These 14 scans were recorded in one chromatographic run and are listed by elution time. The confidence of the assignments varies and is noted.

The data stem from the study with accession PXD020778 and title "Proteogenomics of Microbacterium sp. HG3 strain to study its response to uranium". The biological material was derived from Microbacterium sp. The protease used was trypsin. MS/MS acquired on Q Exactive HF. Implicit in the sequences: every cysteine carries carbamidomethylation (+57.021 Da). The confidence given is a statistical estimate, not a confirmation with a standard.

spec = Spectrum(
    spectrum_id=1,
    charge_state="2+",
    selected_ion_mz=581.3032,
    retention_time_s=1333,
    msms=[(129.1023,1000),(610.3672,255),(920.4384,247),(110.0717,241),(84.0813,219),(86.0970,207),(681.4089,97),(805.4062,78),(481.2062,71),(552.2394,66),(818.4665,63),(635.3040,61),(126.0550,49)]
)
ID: [+42.0106]-TEAHAPAGPIR
Match confidence: probable, 90%
Competing matches: n/a
Chemical formula: C50H80N16O16
Precursor mass error: -1.7 ppm
Intensity explained: 38%
Bond coverage: 3 of 10
Order taken from the database: T1-A3, P6-R11
Fragment ions: 86.0970 imm. L/I; 110.0717 imm. H; 481.2062 b4; 552.2394 b5; 610.3672 y6; 681.4089 y7; 818.4665 y8

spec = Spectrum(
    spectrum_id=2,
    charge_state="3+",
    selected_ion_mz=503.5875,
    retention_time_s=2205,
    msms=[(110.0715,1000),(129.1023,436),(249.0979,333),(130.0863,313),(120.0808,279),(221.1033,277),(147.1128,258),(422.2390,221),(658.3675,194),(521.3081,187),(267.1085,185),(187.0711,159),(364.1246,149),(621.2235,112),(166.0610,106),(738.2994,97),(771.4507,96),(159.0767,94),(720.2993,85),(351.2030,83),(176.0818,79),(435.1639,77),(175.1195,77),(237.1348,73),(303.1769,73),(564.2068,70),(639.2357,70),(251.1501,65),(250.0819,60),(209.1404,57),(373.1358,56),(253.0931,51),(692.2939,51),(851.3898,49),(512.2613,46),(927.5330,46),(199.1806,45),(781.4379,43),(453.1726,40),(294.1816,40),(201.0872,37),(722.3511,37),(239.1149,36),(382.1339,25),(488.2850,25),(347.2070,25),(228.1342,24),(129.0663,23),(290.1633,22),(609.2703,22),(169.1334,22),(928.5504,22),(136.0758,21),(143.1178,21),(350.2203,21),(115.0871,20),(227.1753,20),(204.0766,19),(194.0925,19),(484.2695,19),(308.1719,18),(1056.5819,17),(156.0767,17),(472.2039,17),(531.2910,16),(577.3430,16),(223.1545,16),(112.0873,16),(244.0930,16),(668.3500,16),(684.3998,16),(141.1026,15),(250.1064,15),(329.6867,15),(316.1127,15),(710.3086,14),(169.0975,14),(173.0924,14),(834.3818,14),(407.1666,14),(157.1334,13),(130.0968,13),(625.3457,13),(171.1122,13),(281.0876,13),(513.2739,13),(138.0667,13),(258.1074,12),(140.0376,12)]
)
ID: EHDAEGVIHVAGFK
Match confidence: confident, 99%
Competing matches: n/a
Chemical formula: C67H101N19O21
Precursor mass error: -0.8 ppm
Intensity explained: 79%
Bond coverage: 12 of 13
Order taken from the database: E1-H2
Fragment ions: 110.0715 imm. H; 120.0808 imm. F; 129.0663 int. AG; 129.1023 y1-H2O; 130.0863 y1-NH3; 143.1178 int. VA-CO; 147.1128 y1; 159.0767 int. DA-CO; 171.1122 int. VA; 173.0924 int. AE-CO; 187.0711 int. DA; 201.0872 int. AE; 209.1404 int. HV-CO; 223.1545 int. IH-CO; 228.1342 int. VAG; 237.1348 int. HV; 239.1149 a2; 249.0979 b2-H2O; 251.1501 int. IH; 253.0931 int. HD; 258.1074 int. AEG; 267.1085 b2; 294.1816 y2; 308.1719 int. HVA; 316.1127 int. DAE; 329.6867 y6^2; 350.2203 int. VIH; 351.2030 y3; 364.1246 b3-H2O; 373.1358 int. DAEG; 382.1339 b3; 422.2390 y4; 435.1639 b4-H2O; 453.1726 b4; 521.3081 y5; 564.2068 b5-H2O; 621.2235 b6-H2O; 639.2357 b6; 658.3675 y6; 710.3086 a7; 720.2993 b7-H2O; 738.2994 b7; 771.4507 y7; 851.3898 b8; 927.5330 y9; 1056.5819 y10

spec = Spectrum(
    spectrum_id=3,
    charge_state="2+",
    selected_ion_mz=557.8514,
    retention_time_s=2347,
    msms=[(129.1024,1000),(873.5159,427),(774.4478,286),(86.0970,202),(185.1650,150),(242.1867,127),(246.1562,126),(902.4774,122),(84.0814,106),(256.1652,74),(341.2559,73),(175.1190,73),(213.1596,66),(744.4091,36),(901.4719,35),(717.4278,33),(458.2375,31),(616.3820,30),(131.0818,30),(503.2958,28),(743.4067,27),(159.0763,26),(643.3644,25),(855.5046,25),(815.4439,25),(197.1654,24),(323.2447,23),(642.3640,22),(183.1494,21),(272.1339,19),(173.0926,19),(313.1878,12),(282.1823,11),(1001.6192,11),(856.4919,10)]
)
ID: IKVGTLTLNR
Match confidence: confident, 99%
Competing matches: n/a
Chemical formula: C49H91N15O14
Precursor mass error: +1.1 ppm
Intensity explained: 46%
Bond coverage: 7 of 9
Order taken from the database: T7-N9
Fragment ions: 84.0814 imm. K-NH3; 86.0970 imm. L/I; 131.0818 int. GT-CO; 159.0763 int. GT; 175.1190 y1; 242.1867 b2; 272.1339 y2-NH3; 323.2447 b3-H2O; 341.2559 b3; 503.2958 y4; 616.3820 y5; 717.4278 y6; 774.4478 y7; 855.5046 y8-H2O; 856.4919 y8-NH3; 873.5159 y8; 1001.6192 y9
Probable co-eluting peptide: VLSATALPDAR, charge 2, m/z 557.32; its peaks: 213.1596 b2; 246.1562 y2; 458.2375 y4; 642.3640 y6; 743.4067 y7; 901.4719 y9

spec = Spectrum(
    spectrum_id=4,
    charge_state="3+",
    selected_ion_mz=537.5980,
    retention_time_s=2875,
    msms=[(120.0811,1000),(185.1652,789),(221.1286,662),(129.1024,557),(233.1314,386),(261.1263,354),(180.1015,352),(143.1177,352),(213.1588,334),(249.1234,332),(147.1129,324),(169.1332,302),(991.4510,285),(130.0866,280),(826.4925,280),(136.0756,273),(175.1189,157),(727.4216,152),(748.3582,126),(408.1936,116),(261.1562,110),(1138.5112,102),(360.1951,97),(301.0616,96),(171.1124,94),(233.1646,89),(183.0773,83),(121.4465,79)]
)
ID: VLM[+15.9949]LFGADGDRDASK
Match confidence: probable, 90%
Competing matches: n/a
Chemical formula: C68H111N19O24S
Precursor mass error: -3.0 ppm
Intensity explained: 58%
Bond coverage: 6 of 14
Order taken from the database: V1-L2, G6-D8, G9-S14
Fragment ions: 120.0811 imm. F; 129.1024 y1-H2O; 130.0866 y1-NH3; 147.1129 y1; 185.1652 a2; 213.1588 b2; 233.1314 int. LM[+15.9949]-CO; 261.1263 int. LM[+15.9949]; 360.1951 b3; 408.1936 int. M[+15.9949]LF; 748.3582 y7; 991.4510 y10; 1138.5112 y11

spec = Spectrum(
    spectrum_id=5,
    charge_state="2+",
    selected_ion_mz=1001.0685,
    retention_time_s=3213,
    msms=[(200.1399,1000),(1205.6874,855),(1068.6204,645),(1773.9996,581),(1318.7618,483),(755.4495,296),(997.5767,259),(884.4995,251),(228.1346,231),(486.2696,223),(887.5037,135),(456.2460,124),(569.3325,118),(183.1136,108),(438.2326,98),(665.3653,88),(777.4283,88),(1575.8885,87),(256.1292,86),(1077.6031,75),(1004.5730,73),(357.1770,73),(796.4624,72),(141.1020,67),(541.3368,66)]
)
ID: NIPTGTVIHAIELRPGGGAK
Match confidence: probable, 90%
Competing matches: n/a
Chemical formula: C88H149N27O26
Precursor mass error: +2.9 ppm
Intensity explained: 91%
Bond coverage: 9 of 19
Order taken from the database: N1-I2, P3-T4, G5-V7, L13-R14, P15-K20
Fragment ions: 200.1399 a2; 228.1346 b2; 256.1292 int. PTG; 357.1770 int. PTGT; 456.2460 int. PTGTV; 486.2696 y6; 569.3325 int. PTGTVI; 665.3653 b7-H2O; 755.4495 y8; 796.4624 b8; 884.4995 y9; 887.5037 y18^2; 997.5767 y10; 1068.6204 y11; 1205.6874 y12; 1318.7618 y13; 1575.8885 y16; 1773.9996 y18

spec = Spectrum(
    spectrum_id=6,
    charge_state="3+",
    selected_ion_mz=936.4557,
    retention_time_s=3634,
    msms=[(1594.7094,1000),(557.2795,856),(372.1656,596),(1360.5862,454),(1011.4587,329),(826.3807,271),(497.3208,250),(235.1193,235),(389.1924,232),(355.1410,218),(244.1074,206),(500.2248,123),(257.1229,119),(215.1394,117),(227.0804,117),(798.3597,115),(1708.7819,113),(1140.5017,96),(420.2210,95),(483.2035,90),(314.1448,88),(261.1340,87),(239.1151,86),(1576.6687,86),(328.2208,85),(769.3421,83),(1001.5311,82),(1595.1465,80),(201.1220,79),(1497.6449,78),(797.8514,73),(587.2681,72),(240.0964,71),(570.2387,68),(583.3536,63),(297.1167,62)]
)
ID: WGQQSSVTLLLPHGYEGQGPDHSSAR
Match confidence: probable, 90%
Competing matches: n/a
Chemical formula: C122H183N37O40
Precursor mass error: +1.1 ppm
Intensity explained: 77%
Bond coverage: 11 of 25
Order taken from the database: W1-G2, S5-L11, G14-Y15, G17-Q18, G19-D21, S23-R26
Fragment ions: 201.1220 int. VT; 215.1394 int. TL; 235.1193 int. PH; 244.1074 b2; 257.1229 int. QQ; 314.1448 int. GQQ; 328.2208 int. TLL; 355.1410 b3-NH3; 372.1656 b3; 420.2210 y4; 483.2035 b4-NH3; 500.2248 b4; 557.2795 y5; 797.8514 y15^2; 798.3597 y15^2 M+1; 826.3807 y8; 1011.4587 y10; 1140.5017 y11; 1360.5862 y13; 1497.6449 y14; 1594.7094 y15

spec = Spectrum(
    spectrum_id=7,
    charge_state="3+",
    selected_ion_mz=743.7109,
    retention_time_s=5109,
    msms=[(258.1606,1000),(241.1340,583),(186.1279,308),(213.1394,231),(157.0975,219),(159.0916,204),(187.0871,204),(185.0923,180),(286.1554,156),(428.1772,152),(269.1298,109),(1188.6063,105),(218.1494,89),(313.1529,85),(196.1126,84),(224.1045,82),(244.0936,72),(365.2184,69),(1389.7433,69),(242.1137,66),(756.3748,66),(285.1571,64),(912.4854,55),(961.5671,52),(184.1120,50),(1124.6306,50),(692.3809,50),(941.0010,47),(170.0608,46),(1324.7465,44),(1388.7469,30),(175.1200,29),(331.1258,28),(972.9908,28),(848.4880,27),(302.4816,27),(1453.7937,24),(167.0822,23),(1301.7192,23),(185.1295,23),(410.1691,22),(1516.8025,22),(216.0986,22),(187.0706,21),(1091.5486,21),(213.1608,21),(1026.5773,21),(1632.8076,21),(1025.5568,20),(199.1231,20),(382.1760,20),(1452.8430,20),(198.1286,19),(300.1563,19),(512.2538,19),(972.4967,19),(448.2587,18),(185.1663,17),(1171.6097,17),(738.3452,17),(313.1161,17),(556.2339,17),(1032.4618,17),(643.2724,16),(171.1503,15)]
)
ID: WVPSGADQSLYLRPFM[+15.9949]FAK
Match confidence: confident, 99%
Competing matches: n/a
Chemical formula: C105H153N25O27S
Precursor mass error: +0.9 ppm
Intensity explained: 50%
Bond coverage: 11 of 18
Order taken from the database: W1-V2, P3-D7, P14-F15, A18-K19
Fragment ions: 159.0916 imm. W; 216.0986 int. SGA; 218.1494 y2; 224.1045 int. PSG-H2O; 242.1137 int. PSG; 244.0936 int. GAD; 258.1606 a2; 286.1554 b2; 313.1161 int. DQS-H2O; 313.1529 int. PSGA; 331.1258 int. DQS; 365.2184 y3; 428.1772 int. PSGAD; 448.2587 y4-CH4SO; 512.2538 y4; 556.2339 int. PSGADQ; 692.3809 y6-CH4SO; 756.3748 y6; 912.4854 y7; 961.5671 y8-CH4SO; 972.4967 y17^2; 972.9908 y17^2 M+1; 1025.5568 y8; 1124.6306 y9-CH4SO; 1171.6097 y9-NH3; 1188.6063 y9; 1301.7192 y10; 1324.7465 y11-CH4SO; 1388.7469 y11; 1516.8025 y12

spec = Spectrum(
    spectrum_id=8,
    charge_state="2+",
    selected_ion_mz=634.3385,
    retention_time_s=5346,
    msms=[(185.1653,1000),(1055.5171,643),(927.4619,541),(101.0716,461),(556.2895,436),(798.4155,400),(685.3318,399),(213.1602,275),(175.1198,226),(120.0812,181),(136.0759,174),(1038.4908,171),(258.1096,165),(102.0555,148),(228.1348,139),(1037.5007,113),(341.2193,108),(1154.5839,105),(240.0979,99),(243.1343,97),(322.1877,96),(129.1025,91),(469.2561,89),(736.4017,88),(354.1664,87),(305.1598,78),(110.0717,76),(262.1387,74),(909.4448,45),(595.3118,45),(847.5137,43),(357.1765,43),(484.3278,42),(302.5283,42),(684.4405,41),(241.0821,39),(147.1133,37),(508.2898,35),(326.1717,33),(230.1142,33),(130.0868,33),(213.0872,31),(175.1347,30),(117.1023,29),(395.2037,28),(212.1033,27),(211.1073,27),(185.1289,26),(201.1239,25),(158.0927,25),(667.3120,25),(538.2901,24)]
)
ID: IVQELESFFR
Match confidence: confident, 99%
Competing matches: n/a
Chemical formula: C59H90N14O17
Precursor mass error: +1.3 ppm
Intensity explained: 83%
Bond coverage: 9 of 9
Order taken from the database: none
Fragment ions: 101.0716 imm. Q; 102.0555 imm. E; 120.0812 imm. F; 158.0927 y1-NH3; 175.1198 y1; 185.1653 a2; 213.1602 b2; 228.1348 int. VQ; 230.1142 int. QE-CO; 240.0979 int. QE-H2O; 243.1343 int. EL; 258.1096 int. QE; 305.1598 y2-NH3; 322.1877 y2; 341.2193 b3; 357.1765 int. VQE; 469.2561 y3; 556.2895 y4; 685.3318 y5; 798.4155 y6; 909.4448 y7-H2O; 927.4619 y7; 1037.5007 y8-H2O; 1038.4908 y8-NH3; 1055.5171 y8; 1154.5839 y9

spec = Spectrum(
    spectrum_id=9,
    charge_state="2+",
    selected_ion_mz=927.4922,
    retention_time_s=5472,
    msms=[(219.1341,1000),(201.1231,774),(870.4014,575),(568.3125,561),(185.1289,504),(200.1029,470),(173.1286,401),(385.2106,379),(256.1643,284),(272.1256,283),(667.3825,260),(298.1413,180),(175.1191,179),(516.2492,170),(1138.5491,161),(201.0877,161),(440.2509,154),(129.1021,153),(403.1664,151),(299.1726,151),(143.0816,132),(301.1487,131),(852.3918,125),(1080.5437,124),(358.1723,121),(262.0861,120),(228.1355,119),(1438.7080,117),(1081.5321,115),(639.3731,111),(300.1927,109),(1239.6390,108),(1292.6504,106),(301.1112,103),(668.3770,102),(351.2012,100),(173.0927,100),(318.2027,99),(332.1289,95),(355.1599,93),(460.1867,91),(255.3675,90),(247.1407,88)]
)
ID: IAAEMGPEAPLGTAQVVTV
Match confidence: probable, 90%
Competing matches: n/a
Chemical formula: C81H136N20O27S
Precursor mass error: +5.1 ppm
Intensity explained: 75%
Bond coverage: 8 of 18
Order taken from the database: I1-A2, G6-A9, P10-L11, G12-V16, T18-V19
Fragment ions: 143.0816 int. AA; 173.0927 int. TA; 185.1289 b2; 200.1029 int. AQ; 201.0877 int. AE; 201.1231 y2-H2O; 219.1341 y2; 228.1355 int. QV; 256.1643 b3; 272.1256 int. AAE; 298.1413 int. PEA; 299.1726 int. AQV; 300.1927 y3-H2O; 301.1487 int. TAQ; 318.2027 y3; 332.1289 int. AEM; 355.1599 int. GPEA; 358.1723 int. GTAQ; 385.2106 b4; 403.1664 int. AAEM; 440.2509 int. PLGTA; 516.2492 b5; 568.3125 int. PLGTAQ; 852.3918 b9-H2O; 870.4014 b9; 1080.5437 b11

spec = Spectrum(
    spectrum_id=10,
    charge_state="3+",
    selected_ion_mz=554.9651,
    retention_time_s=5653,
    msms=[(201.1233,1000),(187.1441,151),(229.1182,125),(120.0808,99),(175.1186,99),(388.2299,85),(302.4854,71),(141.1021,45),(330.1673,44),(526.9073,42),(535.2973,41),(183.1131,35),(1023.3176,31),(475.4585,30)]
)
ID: DITLDTARELFAAAR
Match confidence: probable, 90%
Competing matches: n/a
Chemical formula: C72H119N21O24
Precursor mass error: -0.1 ppm
Intensity explained: 79%
Bond coverage: 5 of 14
Order taken from the database: D1-I2, L4-L10
Fragment ions: 120.0808 imm. F; 175.1186 y1; 201.1233 a2; 229.1182 b2; 330.1673 b3; 388.2299 y4; 535.2973 y5

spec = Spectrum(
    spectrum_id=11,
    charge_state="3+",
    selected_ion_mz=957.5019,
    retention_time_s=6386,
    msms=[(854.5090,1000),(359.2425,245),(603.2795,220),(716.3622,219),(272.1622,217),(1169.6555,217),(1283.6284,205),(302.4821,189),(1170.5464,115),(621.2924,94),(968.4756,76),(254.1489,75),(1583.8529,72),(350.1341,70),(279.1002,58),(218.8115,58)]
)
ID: LGTYDAIIAAAADRSPDSIDPAVLDALR
Match confidence: possible, 60%
Competing matches: other [possible, 40%]
Fragment ions: 254.1489 b3-H2O; 272.1622 b3; 279.1002 int. YD; 350.1341 int. YDA; 359.2425 y3; 603.2795 b6-H2O; 621.2924 b6; 716.3622 b7-H2O; 854.5090 y8; 1169.6555 y11

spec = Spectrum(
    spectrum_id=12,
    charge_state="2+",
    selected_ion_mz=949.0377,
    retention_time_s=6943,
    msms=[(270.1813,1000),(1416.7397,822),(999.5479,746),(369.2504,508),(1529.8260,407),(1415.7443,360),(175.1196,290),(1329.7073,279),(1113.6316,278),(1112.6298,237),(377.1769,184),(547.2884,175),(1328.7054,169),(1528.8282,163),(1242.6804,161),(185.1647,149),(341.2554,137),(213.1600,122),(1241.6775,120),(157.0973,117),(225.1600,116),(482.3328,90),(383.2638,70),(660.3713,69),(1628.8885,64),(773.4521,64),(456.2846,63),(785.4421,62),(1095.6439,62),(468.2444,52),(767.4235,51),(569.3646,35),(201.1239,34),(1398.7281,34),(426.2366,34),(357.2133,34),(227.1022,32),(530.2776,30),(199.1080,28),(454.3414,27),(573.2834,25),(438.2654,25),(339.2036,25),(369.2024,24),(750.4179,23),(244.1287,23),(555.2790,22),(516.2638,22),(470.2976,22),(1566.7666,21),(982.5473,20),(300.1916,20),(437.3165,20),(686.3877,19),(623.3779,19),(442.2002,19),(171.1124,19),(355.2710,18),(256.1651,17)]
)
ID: GVIVISSELPELLGISDR
Match confidence: confident, 99%
Competing matches: n/a
Chemical formula: C84H145N21O28
Precursor mass error: +2.1 ppm
Intensity explained: 70%
Bond coverage: 13 of 17
Order taken from the database: G1-V2, P10-E11, G14-I15, S16-D17
Fragment ions: 157.0973 b2; 171.1124 int. LG; 175.1196 y1; 185.1647 int. VI-CO; 199.1080 int. PE-CO; 201.1239 int. IS; 213.1600 int. VI; 227.1022 int. PE; 270.1813 b3; 300.1916 int. VIS; 341.2554 a4; 369.2504 b4; 377.1769 y3; 454.3414 a5; 482.3328 b5; 547.2884 y5; 569.3646 b6; 623.3779 int. PELLGI; 660.3713 y6; 767.4235 b8-H2O; 773.4521 y7; 785.4421 b8; 999.5479 y9; 1112.6298 y10; 1113.6316 y10 M+1; 1241.6775 y11; 1242.6804 y11 M+1; 1328.7054 y12; 1398.7281 y13-NH3; 1415.7443 y13; 1528.8282 y14

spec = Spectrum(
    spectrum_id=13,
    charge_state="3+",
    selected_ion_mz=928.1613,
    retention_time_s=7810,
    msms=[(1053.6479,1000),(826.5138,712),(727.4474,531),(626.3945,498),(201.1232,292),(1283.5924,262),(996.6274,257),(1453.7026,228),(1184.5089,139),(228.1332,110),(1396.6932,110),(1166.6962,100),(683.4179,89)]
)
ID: DISGVNPRDDDVLGYLGGLVTPLLQR
Match confidence: probable, 90%
Competing matches: n/a
Chemical formula: C122H200N34O40
Precursor mass error: -1.4 ppm
Intensity explained: 96%
Bond coverage: 9 of 25
Order taken from the database: D1-D11, Y15-L16, G18-L19, P22-R26
Fragment ions: 201.1232 a2; 228.1332 int. LGG; 626.3945 y5; 727.4474 y6; 826.5138 y7; 996.6274 y9; 1053.6479 y10; 1184.5089 b11; 1283.5924 b12; 1396.6932 b13; 1453.7026 b14

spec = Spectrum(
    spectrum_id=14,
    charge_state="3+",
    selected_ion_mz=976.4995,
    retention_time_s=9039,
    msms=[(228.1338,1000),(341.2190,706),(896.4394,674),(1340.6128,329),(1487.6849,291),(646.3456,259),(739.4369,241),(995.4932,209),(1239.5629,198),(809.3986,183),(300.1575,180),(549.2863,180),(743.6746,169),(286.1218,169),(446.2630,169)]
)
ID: VQLLGEVPGMVGFLFTDEVSYAEDALK
Match confidence: probable, 90%
Competing matches: n/a
Chemical formula: C134H207N29O42S
Precursor mass error: +3.2 ppm
Intensity explained: 93%
Bond coverage: 11 of 26
Order taken from the database: V1-Q2, L4-V7, P8-L14, D17-E18, A22-E23, D24-K27
Fragment ions: 228.1338 b2; 286.1218 int. PGM; 300.1575 int. LGE; 341.2190 b3; 446.2630 y4; 646.3456 y6; 739.4369 b7; 809.3986 y7; 896.4394 y8; 995.4932 y9; 1239.5629 y11; 1340.6128 y12; 1487.6849 y13